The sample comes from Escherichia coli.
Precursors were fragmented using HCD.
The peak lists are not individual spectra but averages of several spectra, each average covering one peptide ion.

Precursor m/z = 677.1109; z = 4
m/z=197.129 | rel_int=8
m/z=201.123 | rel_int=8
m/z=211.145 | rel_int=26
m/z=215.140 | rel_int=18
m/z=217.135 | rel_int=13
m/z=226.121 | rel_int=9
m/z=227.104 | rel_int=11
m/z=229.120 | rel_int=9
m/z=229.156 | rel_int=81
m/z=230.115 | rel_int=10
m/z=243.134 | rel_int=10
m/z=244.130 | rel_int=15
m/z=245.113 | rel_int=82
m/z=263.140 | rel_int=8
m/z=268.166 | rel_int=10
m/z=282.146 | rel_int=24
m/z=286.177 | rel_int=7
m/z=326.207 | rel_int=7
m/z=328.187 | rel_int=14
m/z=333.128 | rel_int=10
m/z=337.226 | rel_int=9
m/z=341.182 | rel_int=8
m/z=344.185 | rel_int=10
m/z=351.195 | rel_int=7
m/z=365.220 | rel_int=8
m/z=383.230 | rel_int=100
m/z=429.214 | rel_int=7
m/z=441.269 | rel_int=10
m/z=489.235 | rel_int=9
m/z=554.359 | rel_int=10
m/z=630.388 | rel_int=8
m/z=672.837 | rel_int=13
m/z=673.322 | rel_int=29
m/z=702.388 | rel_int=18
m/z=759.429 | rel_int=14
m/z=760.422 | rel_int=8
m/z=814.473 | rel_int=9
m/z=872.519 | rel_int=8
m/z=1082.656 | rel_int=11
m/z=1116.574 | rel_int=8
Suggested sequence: LDVILLM[Oxidation]SVNPGFGGQSFIPQTLDK 90%
Bonds covered: 6 of 24; Order taken from the database: L1-D2, L6-M7, S8-I19, P20-K25
Fragment assignments: y6 2+ (351.195); b2 +LD (229.120); b3 +V (328.187); b4 +I (441.269); b5 +L (554.359); b7 +LM[Oxidation] (814.473); y2-H2O (244.130); y2-NH3 (245.113); a2 (201.123)